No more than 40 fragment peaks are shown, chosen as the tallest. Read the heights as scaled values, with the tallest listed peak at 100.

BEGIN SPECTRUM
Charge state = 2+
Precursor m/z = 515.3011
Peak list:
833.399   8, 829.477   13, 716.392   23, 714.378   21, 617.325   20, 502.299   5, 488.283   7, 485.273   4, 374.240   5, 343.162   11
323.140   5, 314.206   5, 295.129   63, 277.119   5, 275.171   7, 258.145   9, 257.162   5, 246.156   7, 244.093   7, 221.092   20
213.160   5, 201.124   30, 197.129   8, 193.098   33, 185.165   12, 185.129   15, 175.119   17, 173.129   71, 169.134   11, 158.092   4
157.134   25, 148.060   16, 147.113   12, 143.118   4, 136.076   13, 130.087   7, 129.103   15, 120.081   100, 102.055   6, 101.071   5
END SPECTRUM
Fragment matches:
| m/z | ion |
|---|---|
| 173.129 | a2 |
| 201.124 | b2 |
| 716.392 | y6 |
| 617.325 | y5 |
| 129.103 | y1-H2O |
| 829.477 | y7 |
| 147.113 | y1 |
| 343.162 | internal VDQ |
| 258.145 | y2-NH3 |
| 130.087 | y1-NH3 |
| 275.171 | y2 |
| 502.299 | y4 |
| 257.162 | y2-H2O |
| 374.240 | y3 |
| 101.071 | imm(Q) |
| 314.206 | b3 |
| 485.273 | y4-NH3 |
Putative peptide: SLIVDQVQK, very strong
PTMs: none; Elemental formula: C45H80N12O15; Mass error: +1.0 ppm; Measured neutral mass: 1028.588 Da

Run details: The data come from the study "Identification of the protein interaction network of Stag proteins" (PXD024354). Source species: Homo sapiens. Sample details: strain: HCT116 RAD21-mAID-mClover OsTIR1; material: chromatin-bound protein immunoprecipitate. The proteins were cleaved with trypsin. The peptides were measured on Q Exactive. Fragment m/z values are singly charged equivalents where a charge could be assigned, and as recorded otherwise.